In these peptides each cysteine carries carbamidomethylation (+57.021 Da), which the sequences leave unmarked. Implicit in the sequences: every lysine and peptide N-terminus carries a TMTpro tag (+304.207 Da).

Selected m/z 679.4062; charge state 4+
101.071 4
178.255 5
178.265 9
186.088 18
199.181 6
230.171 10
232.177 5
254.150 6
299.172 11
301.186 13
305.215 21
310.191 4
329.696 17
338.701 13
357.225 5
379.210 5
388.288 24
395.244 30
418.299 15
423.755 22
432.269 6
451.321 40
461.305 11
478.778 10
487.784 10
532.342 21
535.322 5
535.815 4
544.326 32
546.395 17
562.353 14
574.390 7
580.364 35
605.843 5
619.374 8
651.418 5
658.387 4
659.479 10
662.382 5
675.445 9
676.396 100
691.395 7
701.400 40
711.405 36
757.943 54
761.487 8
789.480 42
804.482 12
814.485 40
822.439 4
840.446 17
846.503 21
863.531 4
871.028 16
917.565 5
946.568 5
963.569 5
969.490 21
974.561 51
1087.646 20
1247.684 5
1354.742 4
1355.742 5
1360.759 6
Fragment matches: y1 (451.32), y2 (580.36), y3 (711.41), y4 (840.45), y5 (969.49), y6(2+) (701.40), y7(2+) (757.94), y8(2+) (814.49), y9(2+) (871.03), y11(2+) (963.57), b1 (418.30), b2 (532.34), b3 (619.37), b4 (676.40), b5 (789.48), b6 (846.50), b7 (974.56), b8 (1087.65), y2-H2O (562.35), y4-H2O (822.44), b4-H2O (658.39), a5 (761.49), a7 (946.57), int. GQ (186.09), int. LGQ (299.17), int. LK (546.40), int. ILK (659.48), int. KEE (691.40), int. LKEE (804.48), Imm-Q (101.07), tag ion (305.22)
Proposed sequence: LNSGLGQLILKEEMEK, probability 0.99
Modifications: only the fixed ones; Formula: C102[13C]21H211N23[15N]6O35S; Calculated mass: 2713.5870 Da; Error: +3.2 ppm; Matched intensity: 70%; Taxon: Mus musculus; Residues the ladder does not order: none

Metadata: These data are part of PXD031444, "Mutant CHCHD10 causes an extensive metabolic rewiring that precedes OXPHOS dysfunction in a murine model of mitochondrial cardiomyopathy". Sample organism: Mus musculus. The sample: material: heart. Proteolytic enzyme: trypsin. Note that the data were acquired on Orbitrap Fusion Lumos with HCD fragmentation.